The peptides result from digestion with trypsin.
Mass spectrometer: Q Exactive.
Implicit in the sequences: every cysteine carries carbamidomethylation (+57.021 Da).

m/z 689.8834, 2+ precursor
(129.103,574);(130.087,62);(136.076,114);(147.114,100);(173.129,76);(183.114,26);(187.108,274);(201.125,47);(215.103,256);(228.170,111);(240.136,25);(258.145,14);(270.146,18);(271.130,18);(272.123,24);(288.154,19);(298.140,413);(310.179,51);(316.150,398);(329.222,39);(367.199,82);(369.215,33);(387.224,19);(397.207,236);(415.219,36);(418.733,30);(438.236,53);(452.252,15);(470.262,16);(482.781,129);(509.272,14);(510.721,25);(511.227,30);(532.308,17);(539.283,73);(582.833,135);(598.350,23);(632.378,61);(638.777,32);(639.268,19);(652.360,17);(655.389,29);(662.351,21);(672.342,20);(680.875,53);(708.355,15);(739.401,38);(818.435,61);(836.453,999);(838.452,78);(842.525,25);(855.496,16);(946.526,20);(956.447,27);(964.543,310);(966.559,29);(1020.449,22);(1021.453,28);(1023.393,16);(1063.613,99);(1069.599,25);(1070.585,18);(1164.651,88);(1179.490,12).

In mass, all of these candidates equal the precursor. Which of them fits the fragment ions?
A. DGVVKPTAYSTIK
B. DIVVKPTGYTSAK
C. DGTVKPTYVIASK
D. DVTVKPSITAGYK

DVTVKPSITAGYK (D). Matching b and y ions: 3 for A, 2 for B, 2 for C and 20 for D.

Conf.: confident, 99%
Marked peaks: 147.114 (y1+), 310.179 (y2+), 367.199 (y3+), 438.236 (y4+), 539.283 (y5+), 652.360 (y6+), 739.401 (y7+), 836.453 (y8+), 418.733 (y8++), 964.543 (y9+), 482.781 (y9++), 1063.613 (y10+), 532.308 (y10++), 1164.651 (y11+), 582.833 (y11++), 632.378 (y12++), 215.103 (b2+), 316.150 (b3+), 415.219 (b4+), 1069.599 (b11+), 129.103 (y1-H2O+), 130.087 (y1-NH3+), 818.435 (y8-H2O+), 946.526 (y9-H2O+), 298.140 (b3-H2O+), 397.207 (b4-H2O+), 187.108 (a2+), 288.154 (a3+), 387.224 (a4+), 680.875 (prec-H2O++), 173.129 (VT-CO internal), 183.114 (VT-H2O internal), 201.125 (VT internal), 228.170 (VK internal), 329.222 (TVK internal), 470.262 (PSITA internal), 136.076 (imm Y)